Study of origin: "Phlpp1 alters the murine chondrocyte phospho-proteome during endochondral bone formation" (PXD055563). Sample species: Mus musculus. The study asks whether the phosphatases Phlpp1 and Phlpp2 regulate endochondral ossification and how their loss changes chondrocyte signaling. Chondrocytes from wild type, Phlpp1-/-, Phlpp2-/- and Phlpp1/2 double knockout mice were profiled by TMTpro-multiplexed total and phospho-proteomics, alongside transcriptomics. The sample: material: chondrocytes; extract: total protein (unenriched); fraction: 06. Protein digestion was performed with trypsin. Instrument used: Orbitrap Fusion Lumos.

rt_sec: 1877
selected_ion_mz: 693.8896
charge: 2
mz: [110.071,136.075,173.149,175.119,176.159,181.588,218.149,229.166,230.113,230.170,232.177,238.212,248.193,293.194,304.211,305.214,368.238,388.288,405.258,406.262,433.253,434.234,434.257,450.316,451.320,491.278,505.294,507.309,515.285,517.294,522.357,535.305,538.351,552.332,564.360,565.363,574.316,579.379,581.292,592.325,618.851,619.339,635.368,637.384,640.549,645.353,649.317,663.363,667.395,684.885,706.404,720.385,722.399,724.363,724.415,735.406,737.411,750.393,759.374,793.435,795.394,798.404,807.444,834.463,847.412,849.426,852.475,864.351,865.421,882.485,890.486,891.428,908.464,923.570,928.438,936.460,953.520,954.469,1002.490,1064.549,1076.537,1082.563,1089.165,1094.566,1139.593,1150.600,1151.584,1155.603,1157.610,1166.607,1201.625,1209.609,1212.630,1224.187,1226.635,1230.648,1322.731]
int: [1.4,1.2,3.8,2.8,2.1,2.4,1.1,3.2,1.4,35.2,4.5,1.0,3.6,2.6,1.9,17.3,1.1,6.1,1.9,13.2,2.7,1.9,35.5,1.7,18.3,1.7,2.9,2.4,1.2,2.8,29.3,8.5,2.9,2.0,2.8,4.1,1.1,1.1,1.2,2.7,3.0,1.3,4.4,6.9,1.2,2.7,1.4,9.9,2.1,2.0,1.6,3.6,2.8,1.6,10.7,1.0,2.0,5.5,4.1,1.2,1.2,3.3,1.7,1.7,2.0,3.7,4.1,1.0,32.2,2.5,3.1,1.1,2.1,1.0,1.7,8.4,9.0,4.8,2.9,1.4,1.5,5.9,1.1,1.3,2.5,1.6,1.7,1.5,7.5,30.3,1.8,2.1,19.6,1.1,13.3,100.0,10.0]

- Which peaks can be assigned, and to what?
  451.320 (y1); 522.357 (y2); 637.384 (y3); 724.415 (y4); 852.475 (y5); 953.520 (y6); 434.257 (b1); 535.305 (b2); 663.363 (b3); 750.393 (b4); 865.421 (b5); 936.460 (b6); 706.404 (y4-H2O); 834.463 (y5-H2O); 517.294 (b2-H2O); 645.353 (b3-H2O); 847.412 (b5-H2O); 406.262 (a1); 507.309 (a2); 635.368 (a3); 722.399 (a4); 908.464 (a6); 684.885 (precursor-H2O²⁺); 305.214 (cleaved tag)

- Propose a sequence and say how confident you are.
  {"[TMTpro]-ETQSDAK[TMTpro]": 0.99}
Another precursor seems to contribute: [TMTpro]-EASQESK[TMTpro], 2+, precursor 693.89. Ions: 505.294 (b2); 538.351 (y2); 592.325 (b3); 667.395 (y3); 720.385 (b4); 849.426 (b5); 882.485 (y5)